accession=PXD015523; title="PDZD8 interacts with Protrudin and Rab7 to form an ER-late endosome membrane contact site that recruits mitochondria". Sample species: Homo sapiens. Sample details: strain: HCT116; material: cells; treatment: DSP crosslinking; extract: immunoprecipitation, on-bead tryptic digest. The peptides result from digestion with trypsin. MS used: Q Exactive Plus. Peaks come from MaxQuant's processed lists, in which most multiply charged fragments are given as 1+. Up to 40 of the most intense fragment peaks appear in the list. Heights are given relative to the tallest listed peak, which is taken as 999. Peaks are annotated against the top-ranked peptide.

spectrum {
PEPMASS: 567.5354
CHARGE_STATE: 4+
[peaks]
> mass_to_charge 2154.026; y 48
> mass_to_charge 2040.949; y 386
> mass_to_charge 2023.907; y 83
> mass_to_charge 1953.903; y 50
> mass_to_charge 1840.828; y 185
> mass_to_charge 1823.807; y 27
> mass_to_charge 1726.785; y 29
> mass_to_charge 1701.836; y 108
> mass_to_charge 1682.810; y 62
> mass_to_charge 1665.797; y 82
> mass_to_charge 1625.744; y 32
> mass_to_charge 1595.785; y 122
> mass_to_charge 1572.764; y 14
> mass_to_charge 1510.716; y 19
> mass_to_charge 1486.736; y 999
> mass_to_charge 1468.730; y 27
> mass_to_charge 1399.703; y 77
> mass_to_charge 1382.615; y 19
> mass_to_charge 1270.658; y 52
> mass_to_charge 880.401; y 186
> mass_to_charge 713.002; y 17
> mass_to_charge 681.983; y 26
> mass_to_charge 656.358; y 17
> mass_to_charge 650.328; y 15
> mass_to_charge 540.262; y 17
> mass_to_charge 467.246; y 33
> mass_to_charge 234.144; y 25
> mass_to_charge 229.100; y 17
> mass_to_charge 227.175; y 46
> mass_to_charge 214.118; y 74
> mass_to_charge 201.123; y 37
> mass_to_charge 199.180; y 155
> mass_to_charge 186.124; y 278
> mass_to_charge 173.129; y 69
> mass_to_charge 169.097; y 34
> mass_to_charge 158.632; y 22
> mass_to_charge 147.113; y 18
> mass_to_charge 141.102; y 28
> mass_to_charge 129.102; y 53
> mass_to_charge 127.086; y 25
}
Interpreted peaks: 540.262 y4, 880.401 y7 +PNE, 1382.615 y11, 1510.716 y12 +K, 1625.744 y13 +D, 1726.785 y14 +T, 1840.828 y15 +N, 1953.903 y16 +L, 2040.949 y17 +S, 2154.026 y18 +L, 227.175 b2 +LL, 1823.807 y15-17, 2023.907 y17-17, 199.180 a2
Hits:
* LLSLNTDKTLC(+57.02)QPNEHNNR (0.99)
Calculated mass: 2266.1124 Da; Matched intensity: 35%; Bond coverage: 10 of 18; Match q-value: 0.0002; Organism: Homo sapiens; Measured neutral mass: 2266.112 Da; Order taken from the database: T9-Q12, P13-E15, H16-R19